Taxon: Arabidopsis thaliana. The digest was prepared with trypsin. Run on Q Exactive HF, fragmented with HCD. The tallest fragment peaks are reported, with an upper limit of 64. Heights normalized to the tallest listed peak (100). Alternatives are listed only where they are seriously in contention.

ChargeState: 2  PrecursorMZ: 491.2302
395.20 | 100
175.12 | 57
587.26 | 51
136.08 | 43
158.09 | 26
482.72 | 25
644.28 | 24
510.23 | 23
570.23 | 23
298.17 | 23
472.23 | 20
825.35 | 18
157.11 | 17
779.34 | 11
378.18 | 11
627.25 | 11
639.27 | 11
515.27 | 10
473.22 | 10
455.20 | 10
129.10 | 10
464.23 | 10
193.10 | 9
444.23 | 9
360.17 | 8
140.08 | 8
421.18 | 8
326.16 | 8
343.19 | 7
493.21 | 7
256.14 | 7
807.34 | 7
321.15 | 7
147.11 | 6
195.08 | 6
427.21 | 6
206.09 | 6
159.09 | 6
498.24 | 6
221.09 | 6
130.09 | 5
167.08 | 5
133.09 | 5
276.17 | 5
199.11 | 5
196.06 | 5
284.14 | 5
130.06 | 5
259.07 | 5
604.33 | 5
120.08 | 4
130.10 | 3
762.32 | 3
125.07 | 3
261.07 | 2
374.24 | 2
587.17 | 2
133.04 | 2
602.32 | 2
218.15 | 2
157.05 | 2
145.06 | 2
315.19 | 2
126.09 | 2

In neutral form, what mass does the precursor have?
Taking the proton mass 1.00728 off the m/z and then multiplying by 2 gives 980.446 Da.

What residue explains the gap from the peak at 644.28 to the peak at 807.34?
They sit 163.06 apart, and that matches tyrosine (Y) (residue mass 163.06).

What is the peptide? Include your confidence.
RWEN(+0.98)GYR
Est. probability: 99%

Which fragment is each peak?
136.08 [Imm-Y], 157.11 [y1-H2O], 158.09 [y1-NH3], 159.09 [Imm-W], 175.12 [y1], 193.10 [internal GY-CO], 221.09 [internal GY], 315.19 [a2], 321.15 [y2-NH3], 326.16 [b2-NH3], 343.19 [b2], 378.18 [y3-NH3], 395.20 [y3], 444.23 [a3], 455.20 [b3-NH3], 472.23 [b3], 482.72 [parent-NH3^2+], 493.21 [y4-NH3], 510.23 [y4], 570.23 [b4-NH3], 587.26 [b4], 627.25 [b5-NH3], 639.27 [y5], 644.28 [b5], 779.34 [a6], 807.34 [b6], 825.35 [y6]

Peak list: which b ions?
b2, b3, b4, b5 and b6.